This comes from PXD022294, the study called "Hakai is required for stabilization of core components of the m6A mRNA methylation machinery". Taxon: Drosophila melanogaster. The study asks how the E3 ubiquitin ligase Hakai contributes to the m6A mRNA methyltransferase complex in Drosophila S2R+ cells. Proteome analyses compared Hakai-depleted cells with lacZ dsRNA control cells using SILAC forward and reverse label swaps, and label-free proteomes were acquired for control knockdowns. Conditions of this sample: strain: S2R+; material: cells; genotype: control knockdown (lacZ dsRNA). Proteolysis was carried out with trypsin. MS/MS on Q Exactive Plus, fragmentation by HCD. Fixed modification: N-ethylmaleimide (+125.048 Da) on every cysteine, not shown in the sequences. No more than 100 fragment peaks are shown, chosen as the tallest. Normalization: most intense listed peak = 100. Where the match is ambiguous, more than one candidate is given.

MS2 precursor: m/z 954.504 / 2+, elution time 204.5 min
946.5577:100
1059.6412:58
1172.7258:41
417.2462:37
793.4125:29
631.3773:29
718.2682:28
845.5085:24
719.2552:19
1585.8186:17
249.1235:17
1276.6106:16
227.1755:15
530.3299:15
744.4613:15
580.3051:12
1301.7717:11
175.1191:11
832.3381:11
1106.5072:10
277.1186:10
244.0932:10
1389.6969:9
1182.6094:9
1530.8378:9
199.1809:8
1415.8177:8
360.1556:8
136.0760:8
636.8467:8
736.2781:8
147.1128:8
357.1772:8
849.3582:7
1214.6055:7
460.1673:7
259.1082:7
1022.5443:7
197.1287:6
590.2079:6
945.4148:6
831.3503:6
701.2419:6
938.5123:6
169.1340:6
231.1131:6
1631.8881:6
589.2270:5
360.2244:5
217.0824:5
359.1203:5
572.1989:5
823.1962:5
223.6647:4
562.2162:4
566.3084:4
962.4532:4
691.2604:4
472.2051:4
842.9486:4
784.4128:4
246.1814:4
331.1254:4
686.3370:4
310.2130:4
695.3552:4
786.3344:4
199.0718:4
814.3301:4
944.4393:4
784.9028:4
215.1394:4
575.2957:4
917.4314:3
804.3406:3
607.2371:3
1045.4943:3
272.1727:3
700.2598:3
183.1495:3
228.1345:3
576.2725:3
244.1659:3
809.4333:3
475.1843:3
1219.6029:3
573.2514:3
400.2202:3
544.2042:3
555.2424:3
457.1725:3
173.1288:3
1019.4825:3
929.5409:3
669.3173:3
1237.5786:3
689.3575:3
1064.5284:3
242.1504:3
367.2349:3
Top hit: EFTDNELITTLTIGNVK
Confidence: near certain, 99%
Mods: none
Calculated monoisotopic mass: 1906.9888 Da
Intensity explained: 67%
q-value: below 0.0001
Source protein: Fatty acid-binding protein, muscle (fabp, Q9VGM2)
Organism: Drosophila melanogaster
Observed mass: 1906.993 Da
Order not shown by the fragments: E1-F2
Assigned peaks:
| m/z | ion |
|---|---|
| 147.1128 | y1 +K |
| 246.1814 | y2 +V |
| 360.2244 | y3 +N |
| 417.2462 | y4 +G |
| 530.3299 | y5 +I |
| 631.3773 | y6 +T |
| 744.4613 | y7 +L |
| 845.5085 | y8 +T |
| 946.5577 | y9 +T |
| 1059.6412 | y10 +I |
| 1172.7258 | y11 +L |
| 1301.7717 | y12 +E |
| 1415.8177 | y13 +N |
| 1530.8378 | y14 +D |
| 1631.8881 | y15 +T |
| 277.1186 | b2 +EF |
| 607.2371 | b5 +TDN |
| 736.2781 | b6 +E |
| 849.3582 | b7 +L |
| 962.4532 | b8 +I |
| 400.2202 | y4-NH3 |
| 259.1082 | b2-H2O |
| 360.1556 | b3-H2O |
| 475.1843 | b4-H2O |
| 589.2270 | b5-H2O |
| 590.2079 | b5-NH3 |
| 718.2682 | b6-H2O |
| 719.2552 | b6-NH3 |
| 831.3503 | b7-H2O |
| 832.3381 | b7-NH3 |
| 944.4393 | b8-H2O |
| 945.4148 | b8-NH3 |
| 249.1235 | a2 |
| 197.1287 | IT-H2O internal |
| 199.0718 | TD-H2O internal |
| 199.1809 | LI-CO internal |
| 215.1394 | IT internal |
| 217.0824 | TD internal |
| 227.1755 | LI internal |
| 244.0932 | NE internal |
| 331.1254 | TDN internal |
| 357.1772 | NEL internal |
| 359.1203 | DNE internal |
| 460.1673 | TDNE internal |
| 472.2051 | DNEL internal |